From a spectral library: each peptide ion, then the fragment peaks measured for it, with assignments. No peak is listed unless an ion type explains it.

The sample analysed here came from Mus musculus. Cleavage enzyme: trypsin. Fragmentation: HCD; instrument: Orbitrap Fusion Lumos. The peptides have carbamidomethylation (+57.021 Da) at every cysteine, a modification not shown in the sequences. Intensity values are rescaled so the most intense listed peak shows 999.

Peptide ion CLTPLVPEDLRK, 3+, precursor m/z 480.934
102.0553 358 E immonium
129.1023 999 y1-H2O
130.0862 189 y1-NH3
147.1127 502 y1
246.1270 419 a2
274.1214 194 b2
375.1689 305 b3
379.2140 595 y6 2+
416.2978 333 y3
585.3058 180 b5
757.4188 919 y6
Est. probability: 99%

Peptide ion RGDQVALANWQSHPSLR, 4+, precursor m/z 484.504
110.0715 371 H immonium
159.0918 322 W immonium
175.1188 491 y1
457.2144 999 b4
472.2862 686 y4
528.2852 276 a5
556.2838 608 b5
562.7869 270 y9 2+
627.3177 399 b6
696.3807 343 y6
824.4301 250 y7
Est. probability: 99%